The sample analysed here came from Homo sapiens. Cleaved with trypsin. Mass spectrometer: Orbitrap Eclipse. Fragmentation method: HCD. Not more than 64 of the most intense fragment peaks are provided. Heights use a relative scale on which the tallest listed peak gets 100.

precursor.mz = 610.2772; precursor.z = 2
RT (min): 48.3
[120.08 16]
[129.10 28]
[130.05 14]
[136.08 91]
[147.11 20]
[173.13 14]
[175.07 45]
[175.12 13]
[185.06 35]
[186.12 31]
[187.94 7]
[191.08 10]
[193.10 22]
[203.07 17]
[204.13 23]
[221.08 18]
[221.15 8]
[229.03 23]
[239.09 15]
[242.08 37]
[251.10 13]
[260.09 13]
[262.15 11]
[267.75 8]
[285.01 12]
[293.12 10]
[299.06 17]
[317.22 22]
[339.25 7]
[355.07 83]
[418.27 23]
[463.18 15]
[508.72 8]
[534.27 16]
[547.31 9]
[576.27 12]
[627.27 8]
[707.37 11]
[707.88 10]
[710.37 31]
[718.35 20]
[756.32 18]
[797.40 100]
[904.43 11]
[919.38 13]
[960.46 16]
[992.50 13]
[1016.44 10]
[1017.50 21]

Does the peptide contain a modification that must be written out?
No, none.

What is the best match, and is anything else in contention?
DSGYSYETIGK, probability 0.99

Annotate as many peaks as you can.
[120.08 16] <n/a>
[129.10 28] <y1-H2O>
[130.05 14] <n/a>
[136.08 91] <Y immonium>
[147.11 20] <y1>
[173.13 14] <n/a>
[175.07 45] <a2>
[175.12 13] <n/a>
[185.06 35] <b2-H2O>
[186.12 31] <y2-H2O>
[187.94 7] <n/a>
[191.08 10] <n/a>
[193.10 22] <n/a>
[203.07 17] <b2>
[204.13 23] <y2>
[221.08 18] <n/a>
[221.15 8] <n/a>
[229.03 23] <n/a>
[239.09 15] <n/a>
[242.08 37] <b3-H2O>
[251.10 13] <internal YS>
[260.09 13] <b3>
[262.15 11] <n/a>
[267.75 8] <n/a>
[285.01 12] <n/a>
[293.12 10] <n/a>
[299.06 17] <n/a>
[317.22 22] <y3>
[339.25 7] <n/a>
[355.07 83] <n/a>
[418.27 23] <y4>
[463.18 15] <n/a>
[508.72 8] <n/a>
[534.27 16] <n/a>
[547.31 9] <y5>
[576.27 12] <n/a>
[627.27 8] <n/a>
[707.37 11] <n/a>
[707.88 10] <n/a>
[710.37 31] <y6>
[718.35 20] <n/a>
[756.32 18] <n/a>
[797.40 100] <y7>
[904.43 11] <n/a>
[919.38 13] <n/a>
[960.46 16] <y8>
[992.50 13] <n/a>
[1016.44 10] <n/a>
[1017.50 21] <y9>

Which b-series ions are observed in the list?
b2 and b3.

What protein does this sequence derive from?
Microtubule-associated protein 1B (MAP1B, P46821), residues 1918 to 1928.

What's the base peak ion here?
The ion observed at m/z 797.40 is y7. It represents the last 7 residues (SYETIGK), charge 1+.

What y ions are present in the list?
y1, y2, y3, y4, y5, y6, y7, y8 and y9.